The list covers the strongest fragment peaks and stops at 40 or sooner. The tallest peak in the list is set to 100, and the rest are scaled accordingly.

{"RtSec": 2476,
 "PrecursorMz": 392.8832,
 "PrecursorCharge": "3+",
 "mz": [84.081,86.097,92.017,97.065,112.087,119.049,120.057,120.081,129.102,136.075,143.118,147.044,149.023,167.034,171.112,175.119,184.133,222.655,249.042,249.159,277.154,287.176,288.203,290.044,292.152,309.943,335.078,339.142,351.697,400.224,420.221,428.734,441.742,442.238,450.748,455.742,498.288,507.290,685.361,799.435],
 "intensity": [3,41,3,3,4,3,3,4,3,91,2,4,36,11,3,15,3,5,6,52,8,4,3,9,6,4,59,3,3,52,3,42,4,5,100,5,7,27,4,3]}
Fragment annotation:
175.119  y1+ +R
222.655  y3++ +LR
287.176  y4++ +E
351.697  y5++ +E
799.435  y6+ +P
400.224  y6++
450.748  y7++ +T
507.290  y8++ +I
277.154  b2+ +YI
685.361  y5-NH3+
441.742  y7-H2O++
442.238  y7-NH3++
498.288  y8-H2O++
249.159  a2+
86.097  imm(L/I)
112.087  imm(R-NH3)
136.075  imm(Y)
Sequence: YITPEELRR (99%)
Mods: none
Molecular formula: C52H85N15O16
Monoisotopic mass: 1175.6299 Da
Precursor mass error: -1.8 ppm
Bond coverage: 7 of 8
Source protein: Alpha-actinin-3 (Actn3, O88990)
Protein positions: 850-858
Protein's organism: Mus musculus
Precursor neutral mass: 1175.628 Da
Specificity: one end was not made by the enzyme

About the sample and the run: The origin of the sample is Mus musculus. The study asks how plakoglobin, the dystrophin glycoprotein complex and the insulin receptor form a signaling assembly that controls mouse skeletal muscle size. Plakoglobin-containing protein complexes from mouse muscle were purified by chromatography (gel filtration, anion exchange or 6His-plakoglobin pull-down), separated by SDS-PAGE and identified by mass spectrometry. The protein sample was treated with trypsin for digestion. Instrument used: Q Exactive. Fragmentation used: HCD.